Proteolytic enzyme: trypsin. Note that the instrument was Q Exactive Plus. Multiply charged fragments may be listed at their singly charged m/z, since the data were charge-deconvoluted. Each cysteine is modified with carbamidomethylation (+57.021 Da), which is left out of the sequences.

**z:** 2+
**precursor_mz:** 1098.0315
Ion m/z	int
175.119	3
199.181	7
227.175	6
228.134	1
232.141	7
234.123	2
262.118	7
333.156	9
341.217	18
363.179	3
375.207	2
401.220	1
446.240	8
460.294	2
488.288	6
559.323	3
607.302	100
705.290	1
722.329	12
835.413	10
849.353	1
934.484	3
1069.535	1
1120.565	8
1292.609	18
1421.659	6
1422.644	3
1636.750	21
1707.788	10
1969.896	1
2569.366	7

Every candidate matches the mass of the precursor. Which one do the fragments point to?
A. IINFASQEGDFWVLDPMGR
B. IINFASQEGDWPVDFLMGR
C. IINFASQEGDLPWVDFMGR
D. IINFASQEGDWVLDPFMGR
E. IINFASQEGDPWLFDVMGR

D, which is IINFASQEGDWVLDPFMGR. Counting the matched b and y ions gives 12 for A, 13 for B, 12 for C, 16 for D and 12 for E.

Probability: 0.99
Peak identities:
m/z 607.302: y5
m/z 1636.750: y14
m/z 1292.609: y11
m/z 341.217: b3
m/z 722.329: y6
m/z 835.413: y7
m/z 1707.788: y15
m/z 333.156: internal-NFA
m/z 1120.565: y9
m/z 446.240: internal-INFA
m/z 199.181: a2
m/z 262.118: internal-NF
m/z 232.141: y2
m/z 227.175: b2
m/z 1421.659: y12
m/z 488.288: b4
m/z 363.179: y3
m/z 934.484: y8
m/z 559.323: b5
m/z 175.119: y1
m/z 234.123: internal-NF-CO
m/z 460.294: a4
m/z 228.134: internal-IN